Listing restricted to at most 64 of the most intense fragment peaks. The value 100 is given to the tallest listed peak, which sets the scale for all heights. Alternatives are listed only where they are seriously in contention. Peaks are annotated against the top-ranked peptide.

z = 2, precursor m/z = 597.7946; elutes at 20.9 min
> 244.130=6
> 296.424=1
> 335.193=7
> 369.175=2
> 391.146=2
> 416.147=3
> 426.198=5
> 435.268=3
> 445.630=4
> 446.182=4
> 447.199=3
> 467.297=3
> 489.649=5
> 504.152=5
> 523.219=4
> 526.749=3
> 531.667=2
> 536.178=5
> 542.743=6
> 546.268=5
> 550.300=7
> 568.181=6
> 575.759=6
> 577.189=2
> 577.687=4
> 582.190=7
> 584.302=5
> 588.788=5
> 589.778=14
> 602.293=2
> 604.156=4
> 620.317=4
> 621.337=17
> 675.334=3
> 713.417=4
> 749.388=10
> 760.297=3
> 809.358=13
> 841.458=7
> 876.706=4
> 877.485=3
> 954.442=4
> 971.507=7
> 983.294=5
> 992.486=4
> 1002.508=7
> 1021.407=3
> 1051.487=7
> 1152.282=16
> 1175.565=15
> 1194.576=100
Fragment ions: 621.337 is y5, 749.388 is y6, 550.300 is y4, 588.788 is p-H2O++, 446.182 is b4, 435.268 is y3, 760.297 is b7, 877.485 is y7
Match: DSDKQADFLR (highly likely)
Elemental formula: C50H79N15O19 | Theoretical neutral mass: 1193.5677 Da | Error: +5.8 ppm | Bonds covered: 5 of 9 | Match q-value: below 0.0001 | From protein: Membrane fusion protein, multidrug efflux system (SAMN05444388_101592, A0A1M5GW48) | Protein's organism: Flavobacterium johnsoniae | Stretches of unproven order: D1-D3, F8-R10

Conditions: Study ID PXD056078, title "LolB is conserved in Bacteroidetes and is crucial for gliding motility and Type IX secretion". Species of origin: Flavobacterium johnsoniae. Proteins were cut into peptides with trypsin. Source instrument: timsTOF Pro.